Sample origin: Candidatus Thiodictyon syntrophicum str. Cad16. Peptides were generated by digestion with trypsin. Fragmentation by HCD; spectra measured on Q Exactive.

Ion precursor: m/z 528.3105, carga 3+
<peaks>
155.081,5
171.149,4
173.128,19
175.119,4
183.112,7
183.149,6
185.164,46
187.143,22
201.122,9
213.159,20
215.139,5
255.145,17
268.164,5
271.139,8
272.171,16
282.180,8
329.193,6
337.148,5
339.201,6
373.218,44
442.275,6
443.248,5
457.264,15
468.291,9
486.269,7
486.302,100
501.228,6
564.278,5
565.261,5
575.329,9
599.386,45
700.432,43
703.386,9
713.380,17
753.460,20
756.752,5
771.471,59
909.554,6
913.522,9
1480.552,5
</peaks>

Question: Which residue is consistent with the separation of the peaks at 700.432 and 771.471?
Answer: The peaks are 71.039 apart, matching alanine (A) with residue mass 71.037.

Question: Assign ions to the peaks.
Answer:
175.119 → y1 +R
272.171 → y2 +P
373.218 → y3 +T
486.302 → y4 +L
599.386 → y5 +L
700.432 → y6 +T
771.471 → y7 +A
213.159 → b2 +VL
713.380 → b7
255.145 → y2-NH3
468.291 → y4-H2O
753.460 → y7-H2O
909.554 → y9-H2O
282.180 → b3-H2O
185.164 → a2
173.128 → internal LS-CO
183.112 → internal LS-H2O
187.143 → internal TL-CO
201.122 → internal LS
215.139 → internal TL
271.139 → internal NGV
443.248 → internal LSLE

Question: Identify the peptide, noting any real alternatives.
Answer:
* VLSLENGVATLLTPR: 0.99

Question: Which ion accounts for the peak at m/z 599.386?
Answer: The peak at m/z 599.386 comes from y5, that is, the last 5 residues (LLTPR), charge 1+.